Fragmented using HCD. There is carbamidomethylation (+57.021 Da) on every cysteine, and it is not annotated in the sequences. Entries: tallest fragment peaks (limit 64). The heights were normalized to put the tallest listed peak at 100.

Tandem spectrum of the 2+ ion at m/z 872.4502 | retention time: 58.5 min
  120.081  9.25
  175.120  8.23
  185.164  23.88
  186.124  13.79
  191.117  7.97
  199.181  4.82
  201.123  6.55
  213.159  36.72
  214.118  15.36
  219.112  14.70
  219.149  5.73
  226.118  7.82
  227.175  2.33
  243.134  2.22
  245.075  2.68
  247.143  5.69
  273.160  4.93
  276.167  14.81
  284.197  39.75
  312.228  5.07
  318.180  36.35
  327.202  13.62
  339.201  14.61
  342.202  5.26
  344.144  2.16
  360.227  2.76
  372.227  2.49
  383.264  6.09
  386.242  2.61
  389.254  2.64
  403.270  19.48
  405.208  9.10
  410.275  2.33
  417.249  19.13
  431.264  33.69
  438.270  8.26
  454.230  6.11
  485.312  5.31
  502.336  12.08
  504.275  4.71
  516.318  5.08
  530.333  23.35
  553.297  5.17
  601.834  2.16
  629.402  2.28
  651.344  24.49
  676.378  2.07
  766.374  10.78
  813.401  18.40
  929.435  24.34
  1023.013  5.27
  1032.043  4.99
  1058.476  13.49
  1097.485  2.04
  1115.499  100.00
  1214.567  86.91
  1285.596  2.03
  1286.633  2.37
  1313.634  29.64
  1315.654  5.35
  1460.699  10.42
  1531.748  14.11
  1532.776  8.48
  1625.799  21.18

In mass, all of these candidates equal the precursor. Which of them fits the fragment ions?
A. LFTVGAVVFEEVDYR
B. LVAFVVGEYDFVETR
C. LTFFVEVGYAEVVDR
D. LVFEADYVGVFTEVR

Final answer: B, LVAFVVGEYDFVETR. Per candidate, the matched b and y ions number 1 for A, 18 for B, 1 for C and 7 for D.

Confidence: 99%
Interpreted peaks:
y1	175.120
y2	276.167
y3	405.208
y4	504.275
y5	651.344
y6	766.374
y7	929.435
y8	1058.476
y9	1115.499
y10	1214.567
y11	1313.634
y12	1460.699
y13	1531.748
b2	213.159
b3	284.197
b4	431.264
b5	530.333
b6	629.402
y9-18	1097.485
a2	185.164
a4	403.270
a5	502.336
int AF-28	191.117
int AF	219.112
int FV-28	219.149
int FV	247.143
int VAF	318.180
int VAFV	417.249
imm. F	120.081